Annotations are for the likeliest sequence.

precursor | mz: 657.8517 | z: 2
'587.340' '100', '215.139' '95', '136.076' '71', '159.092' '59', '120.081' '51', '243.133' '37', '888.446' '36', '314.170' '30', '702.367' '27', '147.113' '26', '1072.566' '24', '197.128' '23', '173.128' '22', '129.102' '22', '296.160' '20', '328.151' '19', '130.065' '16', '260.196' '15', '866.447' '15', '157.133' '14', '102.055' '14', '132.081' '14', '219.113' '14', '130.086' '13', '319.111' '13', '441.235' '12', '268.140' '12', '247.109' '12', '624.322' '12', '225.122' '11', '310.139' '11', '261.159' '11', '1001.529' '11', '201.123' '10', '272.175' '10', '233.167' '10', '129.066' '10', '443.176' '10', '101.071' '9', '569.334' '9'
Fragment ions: 147.113 (y1 +K), 260.196 (y2 +I), 587.340 (y5 +PTE), 702.367 (y6 +D), 888.446 (y7 +W), 1001.529 (y8 +L), 1072.566 (y9 +A), 243.133 (b2 +EI), 314.170 (b3 +A), 129.102 (y1-H2O), 130.086 (y1-NH3), 569.334 (y5-H2O), 225.122 (b2-H2O), 296.160 (b3-H2O), 102.055 (a1), 215.139 (a2), 310.139 (internal PTE-H2O), 328.151 (internal PTE), 441.235 (internal PTEI), 443.176 (internal DPTE), 159.092 (Imm-W)
Best candidate: EIALWDPTEIK
Reliability: high, 99%
Mods: none | Molecular formula: C61H95N13O19 | Theoretical neutral mass: 1313.6867 Da | Error: +1.6 ppm | Cleavages seen: 7 of 10 | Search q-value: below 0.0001 | From protein: U1 small nuclear ribonucleoprotein 70 kDa (snRNP-U1-70K, P17133) | Protein positions: 84-94 | Species: Drosophila melanogaster | Precursor neutral mass: 1313.689 Da | Order taken from the database: E1-I2, P7-E9

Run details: The biological source of the sample is Drosophila melanogaster. The sample was digested using trypsin. Fragment spectra were generated by HCD and measured on Q Exactive.